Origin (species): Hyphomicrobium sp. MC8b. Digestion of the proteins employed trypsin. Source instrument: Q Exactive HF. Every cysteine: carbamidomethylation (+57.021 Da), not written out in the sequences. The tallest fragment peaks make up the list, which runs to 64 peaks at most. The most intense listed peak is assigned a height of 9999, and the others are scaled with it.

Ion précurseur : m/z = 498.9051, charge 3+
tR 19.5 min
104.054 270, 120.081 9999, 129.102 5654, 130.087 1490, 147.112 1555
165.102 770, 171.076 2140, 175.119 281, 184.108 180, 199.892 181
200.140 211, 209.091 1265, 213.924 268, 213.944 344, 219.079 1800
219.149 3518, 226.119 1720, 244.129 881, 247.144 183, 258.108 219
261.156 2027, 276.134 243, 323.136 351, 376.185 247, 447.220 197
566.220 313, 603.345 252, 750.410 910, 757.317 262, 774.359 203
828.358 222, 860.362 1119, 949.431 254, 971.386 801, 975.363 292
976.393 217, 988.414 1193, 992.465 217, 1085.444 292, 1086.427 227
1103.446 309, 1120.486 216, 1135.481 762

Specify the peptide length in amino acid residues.
Length: 13 residues.

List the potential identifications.
1) VFQGEREMAADNK (99%)

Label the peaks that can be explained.
  104.054 Imm-M
  120.081 Imm-F
  129.102 y1-H2O
  130.087 y1-NH3
  147.112 y1
  219.149 a2
  244.129 y2-NH3
  247.144 b2
  258.108 AAD internal
  261.156 y2
  276.134 FQ internal
  376.185 y3
  447.220 y4

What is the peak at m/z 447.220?
The peak at m/z 447.220 is the ion y4, which here means the last 4 residues (ADNK), charge 1+.

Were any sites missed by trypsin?
1; cleavage was missed after R6.

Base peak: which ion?
The peak at m/z 120.081 is assigned to Imm-F, which represents the immonium ion of phenylalanine.